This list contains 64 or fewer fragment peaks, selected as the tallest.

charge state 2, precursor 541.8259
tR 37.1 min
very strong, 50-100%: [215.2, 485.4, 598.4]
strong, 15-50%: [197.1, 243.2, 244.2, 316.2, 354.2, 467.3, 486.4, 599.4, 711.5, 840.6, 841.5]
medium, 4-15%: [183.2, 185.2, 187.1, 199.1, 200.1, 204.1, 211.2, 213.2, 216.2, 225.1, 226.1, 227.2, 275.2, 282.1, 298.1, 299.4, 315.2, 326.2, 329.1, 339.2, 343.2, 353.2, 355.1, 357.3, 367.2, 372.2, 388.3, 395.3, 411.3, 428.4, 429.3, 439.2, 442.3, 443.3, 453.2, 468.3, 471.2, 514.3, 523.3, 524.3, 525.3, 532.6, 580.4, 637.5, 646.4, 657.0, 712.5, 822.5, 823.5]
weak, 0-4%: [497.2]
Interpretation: EIEILPLAGK
How sure: firm, 99%
Modified residues: none | Share of listed intensity explained: 62% | Backbone bonds with an ion: 7 of 9 | Stretches of unproven order: E1-I2, G9-K10
Fragment assignments:
y2-NH3: 187.1
y2: 204.1
a2: 215.2
b2-H2O: 225.1
b2: 243.2
y3: 275.2
b3-H2O: 354.2
b3-H2O iso1: 355.1
b3: 372.2
y4: 388.3
b4-H2O: 467.3
b4-H2O iso1: 468.3
y5: 485.4
y5 iso1: 486.4
y6: 598.4
y6 iso1: 599.4
y7: 711.5
y7 iso1: 712.5
y8-H2O: 822.5
y8: 840.6
y8 iso1: 841.5

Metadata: The sample: organism: enrichment culture (Acetobacterium wieringae and Comamonas sp.); material: cells; medium: H2/bicarbonate minimal medium; treatment: no isoprene; time: 10 days. Digestion of the proteins employed trypsin. Run on Orbitrap Fusion Lumos, fragmented with HCD. Fragment tolerance: 0.5 m/z.